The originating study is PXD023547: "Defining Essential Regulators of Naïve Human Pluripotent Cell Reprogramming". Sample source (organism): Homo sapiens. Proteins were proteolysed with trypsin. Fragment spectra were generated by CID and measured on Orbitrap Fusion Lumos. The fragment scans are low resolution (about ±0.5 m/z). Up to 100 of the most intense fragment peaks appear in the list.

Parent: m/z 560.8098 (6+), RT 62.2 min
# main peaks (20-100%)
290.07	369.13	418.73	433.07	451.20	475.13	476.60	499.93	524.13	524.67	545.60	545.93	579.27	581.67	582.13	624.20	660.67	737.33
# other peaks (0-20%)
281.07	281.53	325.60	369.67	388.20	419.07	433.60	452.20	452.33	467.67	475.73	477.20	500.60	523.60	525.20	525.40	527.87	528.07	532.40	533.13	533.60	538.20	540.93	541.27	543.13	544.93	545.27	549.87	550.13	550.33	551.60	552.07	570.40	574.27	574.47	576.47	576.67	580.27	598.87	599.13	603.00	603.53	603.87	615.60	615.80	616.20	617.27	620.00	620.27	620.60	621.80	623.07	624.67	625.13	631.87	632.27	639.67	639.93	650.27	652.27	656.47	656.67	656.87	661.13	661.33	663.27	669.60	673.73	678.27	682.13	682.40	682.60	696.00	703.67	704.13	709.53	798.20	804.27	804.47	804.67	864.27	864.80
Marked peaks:
451.20	y1
579.27	y2
650.27	y3
475.13	y6(2+)
581.67	y8(2+)
477.20	b2
624.20	b3
737.33	b4
369.13	b4(2+)
452.20	y1 isotope
580.27	y2 isotope
Matches:
* [TMTpro]-N[Deamidated]GFIQSLK[TMTpro]DDPSQSANVLGEAQK[TMTpro], probability 0.95
Mods: a TMTpro tag on the N-terminus, deamidation on N1, a TMTpro tag on K8 and a TMTpro tag on K23 | Theoretical neutral mass: 3358.8190 Da | Mass error: -1.2 ppm | Share of listed intensity explained: 24% | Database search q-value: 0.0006 | Protein: Immunoglobulin G-binding protein A (spa, P38507) | Organism: Staphylococcus aureus | Measured neutral mass: 3358.815 Da | Residues whose order the peaks leave open: N1-G2, Q5-A15, N16-V17, L18-E20